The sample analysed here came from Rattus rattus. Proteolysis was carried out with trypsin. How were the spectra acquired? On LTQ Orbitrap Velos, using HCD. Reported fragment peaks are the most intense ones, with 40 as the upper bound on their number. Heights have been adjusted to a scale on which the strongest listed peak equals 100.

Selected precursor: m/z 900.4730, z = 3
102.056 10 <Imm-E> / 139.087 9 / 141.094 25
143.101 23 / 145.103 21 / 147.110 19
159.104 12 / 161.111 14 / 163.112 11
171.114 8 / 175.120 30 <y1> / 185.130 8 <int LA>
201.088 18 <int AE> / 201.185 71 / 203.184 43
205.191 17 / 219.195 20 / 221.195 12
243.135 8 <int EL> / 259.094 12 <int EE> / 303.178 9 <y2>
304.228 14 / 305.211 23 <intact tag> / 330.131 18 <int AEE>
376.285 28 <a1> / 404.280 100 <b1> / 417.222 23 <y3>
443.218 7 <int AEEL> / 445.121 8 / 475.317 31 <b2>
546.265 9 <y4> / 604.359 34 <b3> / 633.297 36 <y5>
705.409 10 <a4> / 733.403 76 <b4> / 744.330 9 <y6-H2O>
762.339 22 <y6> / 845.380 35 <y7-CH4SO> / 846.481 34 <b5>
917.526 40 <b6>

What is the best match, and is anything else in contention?
[+304.2054]-VAEELALEQAK[+304.2054]M[+15.9949]ESENQR (0.99)

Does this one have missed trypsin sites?
Yes, 1; the enzyme did not cut after K11.